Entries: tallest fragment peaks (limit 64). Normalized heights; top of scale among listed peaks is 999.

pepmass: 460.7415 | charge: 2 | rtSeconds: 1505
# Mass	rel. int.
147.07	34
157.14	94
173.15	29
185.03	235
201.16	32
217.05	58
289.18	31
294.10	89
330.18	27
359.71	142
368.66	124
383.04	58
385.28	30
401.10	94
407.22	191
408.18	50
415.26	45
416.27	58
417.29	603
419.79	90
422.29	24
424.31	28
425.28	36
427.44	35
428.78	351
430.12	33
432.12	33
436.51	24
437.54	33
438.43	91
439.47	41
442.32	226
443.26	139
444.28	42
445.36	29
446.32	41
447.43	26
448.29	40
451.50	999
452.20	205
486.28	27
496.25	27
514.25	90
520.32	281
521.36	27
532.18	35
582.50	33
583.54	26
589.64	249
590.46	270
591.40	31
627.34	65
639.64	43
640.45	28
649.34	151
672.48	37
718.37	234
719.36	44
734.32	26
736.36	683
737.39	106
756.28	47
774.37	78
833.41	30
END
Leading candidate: SPSEIIM[Oxidation]K (0.99)
Modified residues: oxidation on M7
Chemical formula: C39H69N9O14S
Calculated mass: 919.4685 Da
Share of listed intensity explained: 62%
Cleavages seen: 7 of 7
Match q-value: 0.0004
Protein match: Translation initiation factor IF-2 (infB, Q18BH4)
Protein positions: 80-87
Species: Clostridioides difficile
Measured neutral mass: 919.468 Da
Residues the ladder does not order: none
Matched peaks: precursor-H2O^2 (451.50), y6 (736.36), y7^2 (417.29), y4 (520.32), b2 (185.03), y6-H2O (718.37), y3 (407.22), y5 (649.34), y6-H2O^2 (359.71), y6^2 (368.66), y6 13C (737.39), b4 (401.10), a2 (157.14), b5 (514.25), y2 (294.10), b7 (774.37), b6 (627.34), y3 13C (408.18), b7-H2O (756.28), y1 (147.07), y7 (833.41), a5 (486.28), y4 13C (521.36), b5-H2O (496.25)

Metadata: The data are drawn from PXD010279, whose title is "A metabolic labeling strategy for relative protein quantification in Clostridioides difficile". Organism(s): Clostridioides difficile 630. Experimental condition: strain: 630Δerm; material: cells; extract: cytosolic protein fraction; medium: brain heart infusion (BHI) complex medium; time: early stationary phase; internal standard: 15N-labelled cells grown on 15N-CDCM. Protease used: trypsin. The instrument in this experiment was LTQ Orbitrap Velos; ions were fragmented by CID. Low-resolution MS/MS; allow 0.5 m/z on fragment masses.